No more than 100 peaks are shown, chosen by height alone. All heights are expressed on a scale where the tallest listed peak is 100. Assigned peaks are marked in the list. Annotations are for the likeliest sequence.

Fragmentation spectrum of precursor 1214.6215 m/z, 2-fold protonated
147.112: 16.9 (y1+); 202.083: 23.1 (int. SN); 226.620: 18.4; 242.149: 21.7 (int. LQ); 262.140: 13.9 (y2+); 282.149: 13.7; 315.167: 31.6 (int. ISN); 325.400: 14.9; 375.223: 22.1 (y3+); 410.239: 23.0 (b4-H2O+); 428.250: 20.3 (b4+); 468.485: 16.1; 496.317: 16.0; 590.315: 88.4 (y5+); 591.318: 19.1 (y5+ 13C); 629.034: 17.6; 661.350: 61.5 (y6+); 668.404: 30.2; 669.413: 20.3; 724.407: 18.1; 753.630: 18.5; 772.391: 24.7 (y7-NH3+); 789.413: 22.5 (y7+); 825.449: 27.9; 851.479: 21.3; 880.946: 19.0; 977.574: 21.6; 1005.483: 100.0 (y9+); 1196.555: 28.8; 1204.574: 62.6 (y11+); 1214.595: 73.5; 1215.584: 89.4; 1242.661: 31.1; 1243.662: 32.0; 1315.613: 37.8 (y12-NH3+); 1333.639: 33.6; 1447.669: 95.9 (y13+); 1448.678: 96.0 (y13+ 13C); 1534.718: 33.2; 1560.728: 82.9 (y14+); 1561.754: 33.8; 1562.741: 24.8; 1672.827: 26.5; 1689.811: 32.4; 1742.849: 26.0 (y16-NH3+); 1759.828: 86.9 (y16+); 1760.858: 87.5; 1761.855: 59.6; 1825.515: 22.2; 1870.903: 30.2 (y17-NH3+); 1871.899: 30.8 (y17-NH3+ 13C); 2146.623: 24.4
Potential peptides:
1) LISNLQAQLDQAQSEQASQLDK - firm
Mods: none
Calculated mass: 2427.2241 Da
Precursor mass error: +1.8 ppm
Intensity explained: 53%
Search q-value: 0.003
Protein: Golgin B1 (Golgb1, G3V6A8)
Organism: Rattus norvegicus
Precursor neutral mass: 2427.228 Da

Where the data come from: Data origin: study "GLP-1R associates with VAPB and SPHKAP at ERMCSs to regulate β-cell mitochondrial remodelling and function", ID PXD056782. The material is from Rattus norvegicus. The study asks how the activated GLP-1 receptor in pancreatic beta cells links to mitochondrial remodelling. Anti-FLAG co-immunoprecipitates from rat INS-1 832/3 cells stably expressing SNAP/FLAG-tagged human GLP-1R were analysed by label-free LC-MS/MS to define receptor interactors under vehicle versus brief agonist stimulation. Sample conditions: material: beta cell line (insulinoma cells); extract: anti-FLAG co-immunoprecipitate, on-bead tryptic digest. The digest was prepared with trypsin. Recorded with HCD fragmentation (instrument: Q Exactive).